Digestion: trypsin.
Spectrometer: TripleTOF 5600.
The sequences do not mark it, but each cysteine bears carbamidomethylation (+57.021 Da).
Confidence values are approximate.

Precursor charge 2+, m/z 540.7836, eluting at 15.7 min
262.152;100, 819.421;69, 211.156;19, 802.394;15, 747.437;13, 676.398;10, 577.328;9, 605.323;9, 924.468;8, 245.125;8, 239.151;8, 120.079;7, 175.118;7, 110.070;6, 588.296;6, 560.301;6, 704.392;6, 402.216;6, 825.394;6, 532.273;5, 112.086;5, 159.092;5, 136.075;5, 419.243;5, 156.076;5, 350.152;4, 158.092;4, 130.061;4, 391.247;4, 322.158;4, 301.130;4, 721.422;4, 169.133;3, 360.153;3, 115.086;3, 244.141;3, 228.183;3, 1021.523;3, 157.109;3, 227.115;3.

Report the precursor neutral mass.
Applying (m/z − 1.00728) × 2 yields 1079.553 Da.

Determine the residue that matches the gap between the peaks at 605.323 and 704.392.
The interval measures 99.069 and matches valine (V), residue mass 99.068.

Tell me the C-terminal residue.
Arginine, written R.

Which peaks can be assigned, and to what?
175.12: y(1) +R
262.15: y(2) +S
825.39: y(6)
924.47: y(7) +V
419.24: b(3) +RVY
605.32: b(4) +W
704.39: b(5) +V
819.42: b(6) +D
157.11: y(1)-H2O
158.09: y(1)-NH3
244.14: y(2)-H2O
245.13: y(2)-NH3
360.15: y(3)-NH3
239.15: b(2)-NH3
402.22: b(3)-NH3
588.30: b(4)-NH3
802.39: b(6)-NH3
228.18: a(2)
391.25: a(3)
577.33: a(4)
676.40: a(5)
532.27: parent-NH3^2
322.16: int YW-CO
350.15: int YW
112.09: Imm-R-NH3
136.08: Imm-Y
159.09: Imm-W

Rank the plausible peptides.
RVYWVDSR, confident, 99%

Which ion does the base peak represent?
Assignment for m/z 262.152: y(2), i.e. the last 2 residues (SR), charge 1+.